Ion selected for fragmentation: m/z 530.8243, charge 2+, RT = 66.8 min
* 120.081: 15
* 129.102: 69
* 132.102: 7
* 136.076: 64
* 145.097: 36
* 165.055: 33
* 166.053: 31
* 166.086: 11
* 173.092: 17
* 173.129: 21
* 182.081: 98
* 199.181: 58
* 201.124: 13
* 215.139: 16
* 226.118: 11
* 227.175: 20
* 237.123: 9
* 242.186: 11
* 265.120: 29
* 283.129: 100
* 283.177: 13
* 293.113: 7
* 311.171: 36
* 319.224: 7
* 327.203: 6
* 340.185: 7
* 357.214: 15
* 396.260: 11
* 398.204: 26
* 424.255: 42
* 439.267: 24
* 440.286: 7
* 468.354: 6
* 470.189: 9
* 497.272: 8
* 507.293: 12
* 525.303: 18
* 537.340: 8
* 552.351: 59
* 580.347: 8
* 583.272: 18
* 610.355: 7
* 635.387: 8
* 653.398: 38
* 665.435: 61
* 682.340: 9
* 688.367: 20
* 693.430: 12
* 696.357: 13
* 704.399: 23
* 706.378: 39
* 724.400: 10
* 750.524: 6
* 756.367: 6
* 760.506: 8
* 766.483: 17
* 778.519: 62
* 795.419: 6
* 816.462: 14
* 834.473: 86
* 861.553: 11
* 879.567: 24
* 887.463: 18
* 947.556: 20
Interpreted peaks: 182.081 = y1 | 283.129 = y2 | 706.378 = y7 | 834.473 = y8 | 947.556 = y9 | 227.175 = b2 | 665.435 = b7 | 778.519 = b8 | 879.567 = b9 | 440.286 = b9++ | 265.120 = y2-H2O | 688.367 = y7-H2O | 816.462 = y8-H2O | 760.506 = b8-H2O | 861.553 = b9-H2O | 199.181 = a2 | 750.524 = a8 | 215.139 = int LT | 242.186 = int LK | 283.177 = int KPG | 311.171 = int PGGV | 327.203 = int GGVL | 396.260 = int LKPG | 424.255 = int PGGVL | 525.303 = int PGGVLT | 136.076 = imm(Y)
Sequence: LLKPGGVLTY 0.99
Mods: none
Mass error: +1.1 ppm
Explained intensity: 57%
Backbone bonds with an ion: 6 of 9
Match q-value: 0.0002
Residues whose order the peaks leave open: P4-V7

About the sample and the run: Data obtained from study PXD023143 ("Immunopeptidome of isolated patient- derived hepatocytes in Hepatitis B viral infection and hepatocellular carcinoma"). Sample source (organism): Homo sapiens. A protease was not used on the sample before the peptides were measured. Spectra were recorded on Orbitrap Fusion Lumos using HCD fragmentation.